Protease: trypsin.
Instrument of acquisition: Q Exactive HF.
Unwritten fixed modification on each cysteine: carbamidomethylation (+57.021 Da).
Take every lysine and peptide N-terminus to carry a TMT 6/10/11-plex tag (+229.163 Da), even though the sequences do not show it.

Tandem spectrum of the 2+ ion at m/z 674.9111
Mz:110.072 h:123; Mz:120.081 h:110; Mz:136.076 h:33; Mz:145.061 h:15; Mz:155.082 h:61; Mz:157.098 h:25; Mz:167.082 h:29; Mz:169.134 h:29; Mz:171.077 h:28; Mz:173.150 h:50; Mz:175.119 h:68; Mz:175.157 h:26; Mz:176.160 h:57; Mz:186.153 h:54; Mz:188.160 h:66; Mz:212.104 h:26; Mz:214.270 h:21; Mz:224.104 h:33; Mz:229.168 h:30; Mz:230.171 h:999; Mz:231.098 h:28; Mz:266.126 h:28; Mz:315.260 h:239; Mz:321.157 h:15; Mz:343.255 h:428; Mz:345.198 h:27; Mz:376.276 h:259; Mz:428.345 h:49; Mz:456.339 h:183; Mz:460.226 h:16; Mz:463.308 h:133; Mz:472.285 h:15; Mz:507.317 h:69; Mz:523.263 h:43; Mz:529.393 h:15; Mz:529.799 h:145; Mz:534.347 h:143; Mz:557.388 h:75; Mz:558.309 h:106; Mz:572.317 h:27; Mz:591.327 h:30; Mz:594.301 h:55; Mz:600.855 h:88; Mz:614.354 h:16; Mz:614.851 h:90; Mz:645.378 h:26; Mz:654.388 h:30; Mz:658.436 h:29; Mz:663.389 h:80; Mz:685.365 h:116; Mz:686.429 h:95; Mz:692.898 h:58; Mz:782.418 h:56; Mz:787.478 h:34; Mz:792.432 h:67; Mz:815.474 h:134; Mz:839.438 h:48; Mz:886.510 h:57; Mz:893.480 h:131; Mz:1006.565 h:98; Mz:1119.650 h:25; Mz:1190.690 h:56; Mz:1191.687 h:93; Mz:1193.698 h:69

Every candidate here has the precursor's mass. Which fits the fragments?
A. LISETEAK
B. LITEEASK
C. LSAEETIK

Option: B; peptide: LITEEASK. Ion types: b and y; matched: 5 for A, 13 for B and 3 for C.

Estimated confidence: 99%
Peak labels:
m/z 376.276: y1
m/z 463.308: y2
m/z 534.347: y3
m/z 663.389: y4
m/z 792.432: y5
m/z 893.480: y6
m/z 1006.565: y7
m/z 343.255: b1
m/z 456.339: b2
m/z 557.388: b3
m/z 686.429: b4
m/z 815.474: b5
m/z 886.510: b6
m/z 645.378: y4-18
m/z 315.260: a1
m/z 428.345: a2
m/z 529.393: a3
m/z 658.436: a4
m/z 787.478: a5
m/z 231.098: int(TE)
m/z 230.171: cleaved tag